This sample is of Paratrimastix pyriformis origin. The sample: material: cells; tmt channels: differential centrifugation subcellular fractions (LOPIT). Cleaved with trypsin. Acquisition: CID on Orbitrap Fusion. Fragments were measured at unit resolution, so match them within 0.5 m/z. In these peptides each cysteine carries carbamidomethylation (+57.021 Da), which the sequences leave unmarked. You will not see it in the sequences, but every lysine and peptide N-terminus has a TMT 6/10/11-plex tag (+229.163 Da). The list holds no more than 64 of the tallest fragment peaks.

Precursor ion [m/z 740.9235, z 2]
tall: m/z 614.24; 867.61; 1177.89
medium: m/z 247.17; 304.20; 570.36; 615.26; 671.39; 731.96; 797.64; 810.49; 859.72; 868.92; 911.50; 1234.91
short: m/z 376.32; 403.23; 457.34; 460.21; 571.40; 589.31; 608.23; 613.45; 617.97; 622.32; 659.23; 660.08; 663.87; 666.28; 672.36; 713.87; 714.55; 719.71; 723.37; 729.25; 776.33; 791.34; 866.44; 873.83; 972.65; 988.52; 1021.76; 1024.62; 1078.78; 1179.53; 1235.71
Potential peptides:
1. AGVITPVPGGVGPM [0.99]
Mods: only the fixed ones
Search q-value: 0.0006
Protein's organism: Paratrimastix pyriformis
Order taken from the database: A1-V3, P6-V7, P8-G9, P13-M14
Ions assigned:
867.61,b7
614.24,y7
1177.89,b11
810.49,y9
304.20,y3
671.39,b5
1234.91,b12
570.36,b4
731.96,precursor-H2O++
911.50,y10
615.26,y7 isotope
247.17,y2
1078.78,b10
571.40,b4 isotope
403.23,y4
672.36,b5 isotope
1021.76,b9
457.34,b3
1235.71,b12 isotope